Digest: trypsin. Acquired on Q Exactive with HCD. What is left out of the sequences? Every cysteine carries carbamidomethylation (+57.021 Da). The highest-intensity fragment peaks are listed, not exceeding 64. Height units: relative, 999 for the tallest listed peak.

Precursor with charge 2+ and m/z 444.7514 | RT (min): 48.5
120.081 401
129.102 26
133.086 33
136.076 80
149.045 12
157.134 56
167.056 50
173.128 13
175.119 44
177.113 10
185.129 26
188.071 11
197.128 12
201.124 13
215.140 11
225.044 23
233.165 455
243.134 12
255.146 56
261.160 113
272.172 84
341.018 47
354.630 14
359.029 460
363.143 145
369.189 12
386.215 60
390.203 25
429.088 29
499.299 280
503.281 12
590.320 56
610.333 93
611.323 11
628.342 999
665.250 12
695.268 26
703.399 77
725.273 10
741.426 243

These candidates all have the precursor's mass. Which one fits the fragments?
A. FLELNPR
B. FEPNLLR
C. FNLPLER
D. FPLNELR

Selected: A, FLELNPR. Matched b and y ion counts: 9 for A, 2 for B, 2 for C and 2 for D.

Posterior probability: 0.99
Fragment matches:
120.081: F immonium
175.119: y(1)
215.140: LE-CO internal
233.165: a(2)
243.134: LE internal
255.146: y(2)-NH3
261.160: b(2)
272.172: y(2)
369.189: y(3)-NH3
386.215: y(3)
390.203: b(3)
499.299: y(4)
503.281: b(4)
610.333: y(5)-H2O
628.342: y(5)
741.426: y(6)